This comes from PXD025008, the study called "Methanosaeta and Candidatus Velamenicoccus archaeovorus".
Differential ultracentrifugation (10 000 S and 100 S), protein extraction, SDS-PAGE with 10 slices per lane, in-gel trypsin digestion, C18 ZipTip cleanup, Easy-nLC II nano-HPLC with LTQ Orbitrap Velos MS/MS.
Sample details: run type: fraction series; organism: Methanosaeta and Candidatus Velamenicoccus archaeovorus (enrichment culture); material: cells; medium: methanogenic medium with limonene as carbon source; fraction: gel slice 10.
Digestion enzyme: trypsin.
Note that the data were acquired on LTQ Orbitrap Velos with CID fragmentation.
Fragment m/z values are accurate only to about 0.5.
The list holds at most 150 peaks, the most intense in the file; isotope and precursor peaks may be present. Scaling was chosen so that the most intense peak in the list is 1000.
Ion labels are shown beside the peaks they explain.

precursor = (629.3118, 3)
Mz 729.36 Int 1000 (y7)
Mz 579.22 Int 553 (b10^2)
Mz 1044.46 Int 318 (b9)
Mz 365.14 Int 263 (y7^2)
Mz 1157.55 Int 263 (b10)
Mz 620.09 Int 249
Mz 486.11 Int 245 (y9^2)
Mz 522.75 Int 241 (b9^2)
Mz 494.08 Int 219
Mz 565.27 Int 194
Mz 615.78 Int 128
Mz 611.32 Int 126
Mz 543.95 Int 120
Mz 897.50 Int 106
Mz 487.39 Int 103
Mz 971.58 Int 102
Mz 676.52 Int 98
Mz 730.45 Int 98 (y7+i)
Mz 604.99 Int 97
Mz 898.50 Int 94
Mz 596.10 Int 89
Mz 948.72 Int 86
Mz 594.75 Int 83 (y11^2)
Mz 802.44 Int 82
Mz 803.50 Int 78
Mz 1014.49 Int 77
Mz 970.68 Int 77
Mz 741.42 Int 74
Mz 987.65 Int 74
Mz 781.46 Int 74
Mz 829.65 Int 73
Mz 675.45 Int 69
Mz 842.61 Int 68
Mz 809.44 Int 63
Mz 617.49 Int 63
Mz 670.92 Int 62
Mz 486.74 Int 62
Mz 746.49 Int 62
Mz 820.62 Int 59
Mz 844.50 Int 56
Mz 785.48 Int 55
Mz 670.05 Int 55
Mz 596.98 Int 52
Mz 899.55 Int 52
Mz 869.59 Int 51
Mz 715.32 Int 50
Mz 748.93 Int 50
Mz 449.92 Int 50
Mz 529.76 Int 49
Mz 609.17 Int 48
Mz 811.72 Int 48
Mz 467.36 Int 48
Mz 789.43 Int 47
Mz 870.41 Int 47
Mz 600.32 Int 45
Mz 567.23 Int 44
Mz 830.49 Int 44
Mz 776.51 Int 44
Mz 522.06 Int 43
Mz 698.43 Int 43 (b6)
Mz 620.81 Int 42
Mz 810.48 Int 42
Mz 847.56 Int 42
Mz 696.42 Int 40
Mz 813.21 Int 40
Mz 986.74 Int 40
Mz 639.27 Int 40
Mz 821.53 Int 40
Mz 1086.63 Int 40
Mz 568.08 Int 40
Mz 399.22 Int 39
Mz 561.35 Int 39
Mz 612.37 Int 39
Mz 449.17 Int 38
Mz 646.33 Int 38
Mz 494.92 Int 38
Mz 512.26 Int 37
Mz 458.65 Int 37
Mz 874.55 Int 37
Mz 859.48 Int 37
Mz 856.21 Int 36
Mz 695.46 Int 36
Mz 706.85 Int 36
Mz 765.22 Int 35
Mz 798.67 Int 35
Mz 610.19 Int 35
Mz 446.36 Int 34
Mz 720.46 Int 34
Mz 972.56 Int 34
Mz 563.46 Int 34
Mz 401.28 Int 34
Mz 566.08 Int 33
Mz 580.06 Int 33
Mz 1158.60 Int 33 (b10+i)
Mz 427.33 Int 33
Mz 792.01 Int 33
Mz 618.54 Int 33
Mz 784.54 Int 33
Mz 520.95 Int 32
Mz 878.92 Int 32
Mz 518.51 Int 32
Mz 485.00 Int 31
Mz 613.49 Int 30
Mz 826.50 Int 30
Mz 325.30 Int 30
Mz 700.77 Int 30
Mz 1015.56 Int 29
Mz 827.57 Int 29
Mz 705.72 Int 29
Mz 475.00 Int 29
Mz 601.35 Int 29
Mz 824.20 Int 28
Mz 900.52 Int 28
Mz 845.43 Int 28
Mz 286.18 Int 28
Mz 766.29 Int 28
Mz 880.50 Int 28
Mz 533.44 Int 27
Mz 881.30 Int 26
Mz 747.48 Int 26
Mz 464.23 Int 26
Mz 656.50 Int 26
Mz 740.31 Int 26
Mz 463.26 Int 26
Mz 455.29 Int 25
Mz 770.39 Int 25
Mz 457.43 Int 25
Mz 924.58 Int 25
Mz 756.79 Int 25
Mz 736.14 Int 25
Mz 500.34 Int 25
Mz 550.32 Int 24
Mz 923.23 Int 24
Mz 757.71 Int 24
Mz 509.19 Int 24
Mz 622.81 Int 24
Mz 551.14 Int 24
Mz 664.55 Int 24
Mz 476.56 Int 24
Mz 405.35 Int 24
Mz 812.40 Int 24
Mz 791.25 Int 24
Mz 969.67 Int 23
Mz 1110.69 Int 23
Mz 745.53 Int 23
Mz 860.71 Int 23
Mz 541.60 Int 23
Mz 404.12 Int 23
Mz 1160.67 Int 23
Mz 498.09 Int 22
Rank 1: NPIPFEM(+15.99)AQIPGPEMAK
Match probability: 90%
Modified residues: oxidation on M7 | Error: +1.2 ppm | Matched intensity: 32% | Backbone bonds with an ion: 4 of 16 | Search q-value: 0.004 | Precursor neutral mass: 1884.914 Da